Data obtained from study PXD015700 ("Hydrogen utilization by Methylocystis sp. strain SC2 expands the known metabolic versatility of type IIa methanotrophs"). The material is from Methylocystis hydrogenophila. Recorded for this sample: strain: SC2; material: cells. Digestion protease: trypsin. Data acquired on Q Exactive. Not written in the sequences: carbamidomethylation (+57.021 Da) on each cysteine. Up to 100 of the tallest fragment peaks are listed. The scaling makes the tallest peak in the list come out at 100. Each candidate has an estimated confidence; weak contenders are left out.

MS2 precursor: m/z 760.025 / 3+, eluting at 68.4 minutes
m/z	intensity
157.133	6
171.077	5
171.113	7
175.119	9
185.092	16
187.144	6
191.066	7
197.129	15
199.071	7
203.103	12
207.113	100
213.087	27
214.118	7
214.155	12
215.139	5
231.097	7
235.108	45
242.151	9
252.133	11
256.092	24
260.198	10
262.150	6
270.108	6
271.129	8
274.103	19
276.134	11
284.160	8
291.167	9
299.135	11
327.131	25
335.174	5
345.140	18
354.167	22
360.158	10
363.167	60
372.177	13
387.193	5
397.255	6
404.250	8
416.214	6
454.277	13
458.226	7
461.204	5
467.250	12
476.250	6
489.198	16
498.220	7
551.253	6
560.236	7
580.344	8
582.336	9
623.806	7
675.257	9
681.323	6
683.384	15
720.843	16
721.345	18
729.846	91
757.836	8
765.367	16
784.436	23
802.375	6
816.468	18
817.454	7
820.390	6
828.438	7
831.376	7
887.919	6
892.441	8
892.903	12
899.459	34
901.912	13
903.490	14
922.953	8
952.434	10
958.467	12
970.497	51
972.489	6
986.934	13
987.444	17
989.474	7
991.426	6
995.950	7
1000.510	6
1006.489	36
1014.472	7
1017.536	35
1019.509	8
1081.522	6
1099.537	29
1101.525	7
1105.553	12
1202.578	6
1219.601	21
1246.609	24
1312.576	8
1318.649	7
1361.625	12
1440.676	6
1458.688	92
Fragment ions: 260.198: y2 +IK, 397.255: y3 +H, 454.277: y4 +G, 582.336: y5 +Q, 683.384: y6 +T, 784.436: y7 +T, 899.459: y8 +D, 970.497: y9 +A, 1099.537: y10 +E, 1246.609: y11 +F, 623.806: y11^2, 1361.625: y12 +D, 681.323: y12^2, 1458.688: y13 +P, 729.846: y13^2, 765.367: y14^2 +A, 901.912: y17^2 +GDT, 235.108: b2 +SF, 363.167: b3 +Q, 476.250: b4 +I, 820.390: b8, 1081.522: y10-H2O, 1440.676: y13-H2O, 720.843: y13-H2O^2, 892.903: y17-H2O^2, 802.375: b8-H2O, 207.113: a2, 335.174: a3, 171.113: int(IG), 185.092: int(PD-CO), 203.103: int(TT), 213.087: int(PD), 214.155: int(QI-CO), 242.151: int(QI), 256.092: int(GDT-H2O), 274.103: int(GDT), 276.134: int(FQ), 345.140: int(GDTA), 360.158: int(PDF), 489.198: int(PDFE), 560.236: int(PDFEA), 721.345: y13-H2O^2 13C
Leading candidate: SFQIGDTAPDFEADTTQGHIK
ID confidence: high, 99%
PTMs: none
Bonds covered: 16 of 20
Residues whose order the peaks leave open: S1-F2, G5-T7, I20-K21